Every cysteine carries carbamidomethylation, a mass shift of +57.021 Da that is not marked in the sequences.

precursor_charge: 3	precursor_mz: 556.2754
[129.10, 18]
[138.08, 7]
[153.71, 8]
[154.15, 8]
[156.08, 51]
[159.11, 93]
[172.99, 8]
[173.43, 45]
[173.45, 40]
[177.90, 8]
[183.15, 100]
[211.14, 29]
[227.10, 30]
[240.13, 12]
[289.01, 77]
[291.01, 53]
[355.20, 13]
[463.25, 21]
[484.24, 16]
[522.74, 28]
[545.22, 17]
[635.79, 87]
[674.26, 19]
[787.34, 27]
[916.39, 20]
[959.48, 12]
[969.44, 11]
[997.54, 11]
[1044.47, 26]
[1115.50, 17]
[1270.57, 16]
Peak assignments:
  156.08 y1 +H
  545.22 y4 +CTQ
  674.26 y5 +E
  787.34 y6 +I
  916.39 y7 +E
  1044.47 y8 +K
  522.74 y8^2
  1270.57 y10 +PE
  635.79 y10^2
  159.11 a2
  183.15 internal PI-CO
  211.14 internal PI
  227.10 internal PE
  355.20 internal PEK
  484.24 internal PEKE
Plausible peptides:
#1 SVPIPEKEIECTQH - 0.99
Mods: only the fixed ones
Molecular formula: C71H115N19O25S
Theoretical neutral mass: 1665.8032 Da
Share of listed intensity explained: 62%
Bond coverage: 7 of 13
Source protein: Serine/threonine-protein kinase 31 (Stk31, Q99MW1)
Residues: 980-993
Termini: one end was not made by the enzyme
Order not fixed by the main ion series: S1-I4, P5-E6, C11-Q13

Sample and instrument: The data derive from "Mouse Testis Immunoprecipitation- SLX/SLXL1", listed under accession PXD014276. The sample was prepared from Mus musculus. Protease: trypsin. MS2 fragmentation method: HCD.